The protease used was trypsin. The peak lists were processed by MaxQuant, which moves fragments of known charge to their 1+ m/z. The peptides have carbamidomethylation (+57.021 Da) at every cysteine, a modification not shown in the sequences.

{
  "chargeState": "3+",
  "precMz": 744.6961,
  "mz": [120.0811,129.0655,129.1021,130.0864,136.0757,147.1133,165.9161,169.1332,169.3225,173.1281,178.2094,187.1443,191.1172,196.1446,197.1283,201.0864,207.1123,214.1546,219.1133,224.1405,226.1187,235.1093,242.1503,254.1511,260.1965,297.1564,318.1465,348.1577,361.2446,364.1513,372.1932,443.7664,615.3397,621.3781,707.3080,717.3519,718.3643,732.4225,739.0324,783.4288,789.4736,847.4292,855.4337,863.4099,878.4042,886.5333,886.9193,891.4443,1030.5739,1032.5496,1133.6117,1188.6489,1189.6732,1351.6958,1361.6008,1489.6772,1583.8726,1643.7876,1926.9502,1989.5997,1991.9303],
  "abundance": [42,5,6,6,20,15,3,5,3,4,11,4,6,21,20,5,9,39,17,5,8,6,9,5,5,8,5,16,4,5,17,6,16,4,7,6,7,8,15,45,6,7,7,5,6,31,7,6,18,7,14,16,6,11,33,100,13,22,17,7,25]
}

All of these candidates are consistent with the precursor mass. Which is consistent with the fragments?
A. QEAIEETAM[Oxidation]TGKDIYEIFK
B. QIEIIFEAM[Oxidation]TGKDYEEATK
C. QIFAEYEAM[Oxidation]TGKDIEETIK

Best fit: C
Matches (b and y ions) = 1 for A, 2 for B and 11 for C.

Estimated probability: 99%
Peak annotations: {"120.0811": "imm F", "214.1546": "a2", "1643.7876": "y14", "136.0757": "imm Y", "1926.9502": "y17-CH4SO", "372.1932": "b3-NH3", "348.1577": "int. FAE", "739.0324": "precursor-NH3³⁺", "147.1133": "y1", "1133.6117": "y10", "1351.6958": "y12", "242.1503": "b2", "732.4225": "y6", "886.9193": "y15²⁺", "847.4292": "y7", "1032.5496": "y9", "130.0864": "y1-NH3", "129.1021": "y1-H2O", "878.4042": "y15-NH3²⁺", "224.1405": "b2-H2O", "260.1965": "y2", "863.4099": "b7-H2O", "364.1513": "int. AEY", "361.2446": "y3"}